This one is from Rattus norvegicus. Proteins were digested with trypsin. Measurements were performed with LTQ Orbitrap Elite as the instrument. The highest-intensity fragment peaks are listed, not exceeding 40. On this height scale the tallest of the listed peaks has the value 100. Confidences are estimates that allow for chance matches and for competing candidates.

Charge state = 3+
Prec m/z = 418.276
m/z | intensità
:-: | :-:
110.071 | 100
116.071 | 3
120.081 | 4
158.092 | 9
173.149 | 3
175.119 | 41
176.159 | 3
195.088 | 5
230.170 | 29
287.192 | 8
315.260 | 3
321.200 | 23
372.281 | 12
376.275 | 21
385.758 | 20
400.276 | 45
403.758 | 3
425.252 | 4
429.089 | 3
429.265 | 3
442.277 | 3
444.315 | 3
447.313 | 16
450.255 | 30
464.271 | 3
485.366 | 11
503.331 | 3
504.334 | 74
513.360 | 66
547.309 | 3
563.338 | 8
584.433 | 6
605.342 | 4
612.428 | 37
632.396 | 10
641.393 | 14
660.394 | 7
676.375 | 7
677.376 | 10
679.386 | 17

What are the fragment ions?
110.071 Imm-H, 195.088 internal HG, 230.170 cleaved tag, 287.192 b1, 321.200 y4 2+, 372.281 a2, 376.275 y1, 400.276 b2, 403.758 b6 2+, 447.313 y2, 485.366 a3, 504.334 y3, 513.360 b3, 584.433 a4, 612.428 b4, 641.393 y4

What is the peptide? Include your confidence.
[TMT6plex]-GLIVHGAK[TMT6plex], probability 99%

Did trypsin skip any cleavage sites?
None were missed.